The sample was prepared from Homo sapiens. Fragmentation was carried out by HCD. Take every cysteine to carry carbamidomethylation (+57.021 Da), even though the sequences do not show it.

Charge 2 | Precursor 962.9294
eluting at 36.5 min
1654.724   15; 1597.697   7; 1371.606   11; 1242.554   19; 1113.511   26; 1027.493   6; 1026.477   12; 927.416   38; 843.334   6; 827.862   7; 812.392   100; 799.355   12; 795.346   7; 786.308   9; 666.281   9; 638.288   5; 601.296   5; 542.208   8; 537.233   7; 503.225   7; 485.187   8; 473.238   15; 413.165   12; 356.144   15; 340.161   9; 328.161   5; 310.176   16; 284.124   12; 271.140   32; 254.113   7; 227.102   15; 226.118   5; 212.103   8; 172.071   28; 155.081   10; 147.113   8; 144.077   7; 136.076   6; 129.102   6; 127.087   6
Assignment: NGVGPEEESVDPNQYYK
Probability correct: 0.99
Modified residues: none
Elemental formula: C83H121N21O32
Calculated mass: 1923.8487 Da
Precursor error: -2.3 ppm
Explained intensity: 90%
Bond coverage: 13 of 16
Organism: Homo sapiens
Precursor neutral mass: 1923.844 Da
Peak identities: 127.087 internal GP-CO; 129.102 y1-H2O; 136.076 immonium Y; 144.077 a2; 147.113 y1; 155.081 internal GP; 172.071 b2; 212.103 internal PN; 227.102 internal PE; 254.113 b3-NH3; 271.140 b3; 284.124 internal GPE; 310.176 y2; 328.161 b4; 340.161 internal PNQ; 356.144 internal PEE; 413.165 internal GPEE; 473.238 y3; 485.187 internal PEEE; 503.225 internal PNQY; 537.233 b6-NH3; 601.296 y4; 799.355 y13^2; 812.392 y6; 827.862 y14^2; 927.416 y7; 1026.477 y8; 1113.511 y9; 1242.554 y10; 1371.606 y11; 1597.697 y13; 1654.724 y14